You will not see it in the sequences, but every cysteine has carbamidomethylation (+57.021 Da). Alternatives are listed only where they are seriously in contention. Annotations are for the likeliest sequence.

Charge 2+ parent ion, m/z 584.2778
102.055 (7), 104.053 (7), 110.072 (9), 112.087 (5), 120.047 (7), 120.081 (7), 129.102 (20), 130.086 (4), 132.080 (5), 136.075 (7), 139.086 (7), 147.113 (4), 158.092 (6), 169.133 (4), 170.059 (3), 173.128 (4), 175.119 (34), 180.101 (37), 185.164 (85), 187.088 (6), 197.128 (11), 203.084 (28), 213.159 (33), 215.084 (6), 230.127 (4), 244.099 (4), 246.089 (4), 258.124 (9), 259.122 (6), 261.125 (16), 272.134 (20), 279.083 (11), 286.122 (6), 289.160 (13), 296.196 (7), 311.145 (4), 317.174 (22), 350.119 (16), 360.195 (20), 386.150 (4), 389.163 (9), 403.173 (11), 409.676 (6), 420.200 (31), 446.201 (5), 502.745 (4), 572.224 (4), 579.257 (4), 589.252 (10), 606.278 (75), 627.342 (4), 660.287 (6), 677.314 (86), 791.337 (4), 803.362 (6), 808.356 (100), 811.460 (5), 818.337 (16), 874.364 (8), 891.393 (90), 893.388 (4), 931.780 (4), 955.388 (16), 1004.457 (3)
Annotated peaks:
175.119	y1
289.160	y2
420.200	y3
606.278	y4
677.314	y5
808.356	y6
955.388	y7
213.159	b2
360.195	b3
158.092	y1-NH3
272.134	y2-NH3
403.173	y3-NH3
589.252	y4-NH3
660.287	y5-NH3
791.337	y6-NH3
891.393	y7-CH4SO
296.196	b3-CH4SO
185.164	a2
203.084	internal MA
230.127	internal AW-CO
246.089	internal MN
258.124	internal AW
261.125	internal LM[+15.9949]
279.083	internal M[+15.9949]M
350.119	internal M[+15.9949]MA
389.163	internal MAW
104.053	immonium M
112.087	immonium R-NH3
Best hit: VLM[+15.9949]MAWMNR - 0.99
Theoretical neutral mass: 1166.5399 Da
Mass error: +1.0 ppm
Matched intensity: 74%
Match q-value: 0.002
Source protein: Phosphoribosyl-AMP cyclohydrolase (hisI, Q9HUB7)
Measured neutral mass: 1166.541 Da

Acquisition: This one is from Pseudomonas aeruginosa PAO1. The sample: strain: MPAO1 mvaU-His; material: purified MvaU-His protein (gel band). Proteins were cut into peptides with trypsin. These spectra were measured on Q Exactive.